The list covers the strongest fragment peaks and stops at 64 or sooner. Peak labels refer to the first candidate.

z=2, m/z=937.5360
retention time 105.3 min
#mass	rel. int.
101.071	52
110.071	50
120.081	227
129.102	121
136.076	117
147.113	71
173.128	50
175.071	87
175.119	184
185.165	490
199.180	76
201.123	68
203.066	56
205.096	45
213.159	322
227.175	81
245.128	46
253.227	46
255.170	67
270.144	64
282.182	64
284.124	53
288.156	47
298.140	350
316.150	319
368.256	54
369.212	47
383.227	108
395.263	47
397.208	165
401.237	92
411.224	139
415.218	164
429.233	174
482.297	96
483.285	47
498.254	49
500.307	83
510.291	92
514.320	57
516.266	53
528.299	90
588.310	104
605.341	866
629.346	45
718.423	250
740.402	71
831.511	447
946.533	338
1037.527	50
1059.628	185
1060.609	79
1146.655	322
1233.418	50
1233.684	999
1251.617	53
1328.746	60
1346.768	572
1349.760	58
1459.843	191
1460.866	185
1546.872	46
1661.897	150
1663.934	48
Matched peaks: 175.12 (y1); 605.34 (y5); 718.42 (y6); 831.51 (y7); 946.53 (y8); 1059.63 (y9); 1146.66 (y10); 1233.68 (y11); 1346.77 (y12); 1459.84 (y13); 1546.87 (y14); 1661.90 (y15); 213.16 (b2); 415.22 (b4); 528.30 (b5); 588.31 (y5-NH3); 1328.75 (y12-H2O); 397.21 (b4-H2O); 510.29 (b5-H2O); 1349.76 (b13-NH3); 185.17 (a2); 500.31 (a5); 173.13 (internal SI-CO); 175.07 (internal SS); 199.18 (internal II-CO); 201.12 (internal SI); 203.07 (internal N[Deamidated]S); 227.18 (internal II); 270.14 (internal ISS-H2O); 288.16 (internal ISS); 298.14 (internal LN[Deamidated]S-H2O); 316.15 (internal LN[Deamidated]S); 401.24 (internal SIIS); 429.23 (internal LN[Deamidated]SI); 136.08 (imm(Y))
Top hit: VLN[Deamidated]SIISSLDLLPYGLR (0.99)
Modified residues: deamidation on N3; Elemental formula: C86H144N20O26; Precursor mass error: +0.7 ppm; Matched intensity: 79%; Neutral mass: 1873.057 Da; Order taken from the database: V1-L2, P13-L16

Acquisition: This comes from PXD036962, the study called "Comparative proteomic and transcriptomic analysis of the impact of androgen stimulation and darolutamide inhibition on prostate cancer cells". The analysed material came from Homo sapiens. Peptides were produced with trypsin as the protease. How were the spectra acquired? On Q Exactive Plus, using HCD.